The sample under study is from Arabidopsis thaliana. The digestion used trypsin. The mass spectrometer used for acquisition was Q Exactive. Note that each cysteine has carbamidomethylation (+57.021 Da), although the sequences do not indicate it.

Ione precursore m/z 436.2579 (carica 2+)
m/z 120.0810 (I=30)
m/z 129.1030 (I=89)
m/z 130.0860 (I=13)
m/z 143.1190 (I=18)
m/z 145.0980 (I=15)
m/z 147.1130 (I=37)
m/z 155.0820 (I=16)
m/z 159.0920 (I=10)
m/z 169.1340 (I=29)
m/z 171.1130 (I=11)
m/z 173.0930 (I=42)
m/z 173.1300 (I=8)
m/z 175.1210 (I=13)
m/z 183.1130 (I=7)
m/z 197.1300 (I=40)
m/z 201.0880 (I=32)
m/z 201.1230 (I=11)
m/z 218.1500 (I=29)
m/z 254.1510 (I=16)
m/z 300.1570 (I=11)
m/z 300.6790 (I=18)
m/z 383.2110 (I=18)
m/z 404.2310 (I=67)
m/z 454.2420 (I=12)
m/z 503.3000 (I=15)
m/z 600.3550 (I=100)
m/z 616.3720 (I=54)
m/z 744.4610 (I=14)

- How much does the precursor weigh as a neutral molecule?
  The neutral mass is 870.501 Da, from (m/z − 1.00728) × 2.

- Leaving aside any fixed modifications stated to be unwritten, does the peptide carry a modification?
  No modification to report.

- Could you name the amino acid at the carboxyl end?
  Lysine, K.

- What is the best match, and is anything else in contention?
  ATVPVWAK, probability 0.99

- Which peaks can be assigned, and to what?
  129.1030 y1-H2O; 130.0860 y1-NH3; 145.0980 a2; 147.1130 y1; 155.0820 b2-H2O; 159.0920 imm W; 169.1340 VP-CO internal; 173.0930 b2; 197.1300 VP internal; 201.1230 y2-NH3; 218.1500 y2; 254.1510 b3-H2O; 300.6790 y5^2; 383.2110 PVW internal; 404.2310 y3; 503.3000 y4; 600.3550 y5

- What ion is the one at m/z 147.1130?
  It is y1 at m/z 147.1130: the last residue (K), charge 1+.